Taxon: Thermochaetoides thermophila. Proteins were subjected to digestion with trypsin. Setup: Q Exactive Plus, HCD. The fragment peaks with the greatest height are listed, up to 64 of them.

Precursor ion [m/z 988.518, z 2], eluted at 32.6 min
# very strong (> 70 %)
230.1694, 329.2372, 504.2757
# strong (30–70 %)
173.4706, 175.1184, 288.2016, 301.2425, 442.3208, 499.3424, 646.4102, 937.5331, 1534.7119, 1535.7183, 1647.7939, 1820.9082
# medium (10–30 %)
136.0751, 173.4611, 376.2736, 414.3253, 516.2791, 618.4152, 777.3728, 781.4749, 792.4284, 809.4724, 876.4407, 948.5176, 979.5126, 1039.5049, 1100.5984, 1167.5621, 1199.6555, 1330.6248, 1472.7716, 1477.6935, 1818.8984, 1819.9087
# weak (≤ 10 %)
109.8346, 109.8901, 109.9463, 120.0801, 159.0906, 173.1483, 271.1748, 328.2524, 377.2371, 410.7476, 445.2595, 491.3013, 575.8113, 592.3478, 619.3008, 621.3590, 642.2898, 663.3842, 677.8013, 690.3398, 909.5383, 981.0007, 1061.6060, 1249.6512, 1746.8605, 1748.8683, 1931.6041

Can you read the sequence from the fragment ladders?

At charge 2+, a precursor m/z of 988.518 gives a neutral mass of 1975.021 Da.

With water plus a proton (19.018) as the starting point, the y ladder from the C-terminus reads:
y1 175.1184: +156.1006 = R
y2 288.2016: +113.0832 = L/I
y4 504.2757: +216.0741 = possibly D + T, or E + S (order not shown)
y5 619.3008: +115.0251 = D
y6 690.3398: +71.0390 = A
y7 777.3728: +87.0330 = S
y8 876.4407: +99.0679 = V
y9 1039.5049: +163.0642 = Y
y10 1167.5621: +128.0572 = Q
y11 1330.6248: +163.0627 = Y
y12 1477.6935: +147.0687 = F
y13 1534.7119: +57.0184 = G
y14 1647.7939: +113.0820 = L/I
From the final y ion to the full peptide (MH+): 328.23 = V with the terminal +229.16

b series | from N-terminus | start H+ (1.007):
b1 329.2372: +328.2299 = V with the terminal +229.16
b2 442.3208: +113.0836 = L/I
b3 499.3424: +57.0216 = G
b4 646.4102: +147.0678 = F
b5 809.4724: +163.0622 = Y
b6 937.5331: +128.0607 = Q
b7 1100.5984: +163.0653 = Y
b8 1199.6555: +99.0571 = V

What the steps support is (+229.16)-VLGFYQYVSAD[216.0741]LR; they leave the rest open. I and L are not distinguished.

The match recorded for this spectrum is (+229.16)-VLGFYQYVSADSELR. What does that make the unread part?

- SE: calculated 216.075, observed 216.0741
Total: 1975.025 Da calculated, 1975.021 Da from the precursor.

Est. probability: 99%
Peak labels:
- y1, 175.1184
- y2, 288.2016
- y4, 504.2757
- y5, 619.3008
- y6, 690.3398
- y7, 777.3728
- y8, 876.4407
- y9, 1039.5049
- y10, 1167.5621
- y11, 1330.6248
- y12, 1477.6935
- y13, 1534.7119
- y14, 1647.7939
- b1, 329.2372
- b2, 442.3208
- b3, 499.3424
- b4, 646.4102
- b5, 809.4724
- b6, 937.5331
- b7, 1100.5984
- b8, 1199.6555
- y2-NH3, 271.1748
- a1, 301.2425
- a2, 414.3253
- a4, 618.4152
- a5, 781.4749
- a6, 909.5383
- precursor-H2O++, 979.5126
- F immonium, 120.0801
- Y immonium, 136.0751
- intact tag, 230.1694
- y13 isotope, 1535.7183